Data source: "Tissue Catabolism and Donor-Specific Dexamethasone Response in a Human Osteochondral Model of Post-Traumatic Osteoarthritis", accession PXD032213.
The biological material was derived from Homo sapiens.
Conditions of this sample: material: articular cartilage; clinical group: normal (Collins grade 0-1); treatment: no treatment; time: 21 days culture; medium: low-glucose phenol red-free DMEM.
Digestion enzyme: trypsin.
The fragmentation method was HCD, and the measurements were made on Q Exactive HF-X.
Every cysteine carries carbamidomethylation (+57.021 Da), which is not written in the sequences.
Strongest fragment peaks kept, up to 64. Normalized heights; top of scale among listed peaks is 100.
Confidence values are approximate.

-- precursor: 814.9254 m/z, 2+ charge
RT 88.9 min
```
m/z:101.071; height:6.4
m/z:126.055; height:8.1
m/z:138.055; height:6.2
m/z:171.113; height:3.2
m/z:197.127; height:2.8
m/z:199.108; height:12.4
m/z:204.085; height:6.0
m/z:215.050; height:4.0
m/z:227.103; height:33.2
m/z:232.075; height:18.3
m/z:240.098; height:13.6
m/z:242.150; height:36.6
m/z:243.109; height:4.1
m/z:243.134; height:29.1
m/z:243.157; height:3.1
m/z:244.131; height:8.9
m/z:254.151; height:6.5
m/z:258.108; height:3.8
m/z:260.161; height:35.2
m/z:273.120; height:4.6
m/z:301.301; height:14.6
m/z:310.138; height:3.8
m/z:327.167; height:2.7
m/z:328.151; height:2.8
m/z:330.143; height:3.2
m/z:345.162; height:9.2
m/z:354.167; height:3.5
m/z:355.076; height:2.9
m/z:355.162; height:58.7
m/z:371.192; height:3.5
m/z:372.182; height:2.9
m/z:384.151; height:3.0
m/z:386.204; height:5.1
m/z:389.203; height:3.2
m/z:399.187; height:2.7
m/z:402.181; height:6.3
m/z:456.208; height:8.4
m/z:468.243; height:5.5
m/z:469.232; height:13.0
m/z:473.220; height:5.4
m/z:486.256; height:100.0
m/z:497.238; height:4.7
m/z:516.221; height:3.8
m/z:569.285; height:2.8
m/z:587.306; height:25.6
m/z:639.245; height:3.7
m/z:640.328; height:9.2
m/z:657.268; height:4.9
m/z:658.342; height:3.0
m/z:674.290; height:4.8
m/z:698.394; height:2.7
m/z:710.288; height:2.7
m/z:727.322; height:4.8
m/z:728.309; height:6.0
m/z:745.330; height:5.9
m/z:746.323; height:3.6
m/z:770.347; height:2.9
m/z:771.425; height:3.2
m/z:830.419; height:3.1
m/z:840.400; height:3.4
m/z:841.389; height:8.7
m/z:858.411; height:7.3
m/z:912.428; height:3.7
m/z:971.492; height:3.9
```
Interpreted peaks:
mz,ion
101.07,imm(Q)
171.11,TP-CO internal
199.11,TP internal
227.10,PE internal
232.08,b2
240.10,EQ-H2O internal
242.15,y2-H2O
243.11,QN internal
243.13,y2-NH3
258.11,EQ internal
260.16,y2
273.12,NSA internal
310.14,TPE-H2O internal
328.15,TPE internal
330.14,QNS internal
345.16,b3
355.16,PEQ internal
371.19,y3-H2O
372.18,y3-NH3
386.20,NSAI internal
389.20,y3
399.19,ATPE internal
402.18,CLQ internal
456.21,TPEQ internal
468.24,y4-H2O
469.23,y4-NH3
473.22,b4
486.26,y4
516.22,CLQN internal
569.29,y5-H2O
587.31,y5
640.33,y6-H2O
657.27,b6-NH3
658.34,y6
674.29,b6
727.32,b7-H2O
728.31,b7-NH3
745.33,b7
771.43,y7
830.42,a8
840.40,b8-H2O
841.39,b8-NH3
858.41,b8
971.49,b9
Rank 1: ACLQNSAIIATPEQL 99%
Mods: only the fixed ones
Formula: C69H117N19O24S
Precursor error: +7.5 ppm
Intensity explained: 85%
Bonds covered: 11 of 14
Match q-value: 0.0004
Protein's organism: Homo sapiens
Termini: one end was not made by the enzyme
Order not shown by the fragments: A1-C2, N5-S6, Q14-L15